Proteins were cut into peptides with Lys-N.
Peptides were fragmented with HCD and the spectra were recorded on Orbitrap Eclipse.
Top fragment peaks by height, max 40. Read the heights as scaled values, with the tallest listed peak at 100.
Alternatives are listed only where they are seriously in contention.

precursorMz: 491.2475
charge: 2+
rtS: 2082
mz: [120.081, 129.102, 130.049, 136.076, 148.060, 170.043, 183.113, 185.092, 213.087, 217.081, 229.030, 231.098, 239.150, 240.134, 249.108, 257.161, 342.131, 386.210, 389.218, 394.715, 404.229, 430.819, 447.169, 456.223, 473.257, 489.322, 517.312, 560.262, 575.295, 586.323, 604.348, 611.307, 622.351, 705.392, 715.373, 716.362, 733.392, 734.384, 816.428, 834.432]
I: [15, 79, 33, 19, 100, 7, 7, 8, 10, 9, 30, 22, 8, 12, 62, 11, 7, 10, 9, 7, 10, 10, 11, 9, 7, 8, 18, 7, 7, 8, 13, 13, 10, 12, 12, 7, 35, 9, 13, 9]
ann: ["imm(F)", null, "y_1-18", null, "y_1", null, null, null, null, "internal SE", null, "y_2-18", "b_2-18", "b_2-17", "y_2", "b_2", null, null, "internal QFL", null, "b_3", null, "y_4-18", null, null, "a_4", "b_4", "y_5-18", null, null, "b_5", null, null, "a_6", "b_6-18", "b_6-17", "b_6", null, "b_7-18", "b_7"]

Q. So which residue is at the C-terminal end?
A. Glutamate, written E.

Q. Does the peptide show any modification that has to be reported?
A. No, there is none to report.

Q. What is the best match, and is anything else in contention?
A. KQFLSETE - firm, 99%

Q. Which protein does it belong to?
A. Ubiquitin carboxyl-terminal hydrolase isozyme L1 (UCHL1, P09936), residues 115 to 122.

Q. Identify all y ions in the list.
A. y1 and y2.

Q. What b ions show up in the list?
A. b2, b3, b4, b5, b6 and b7.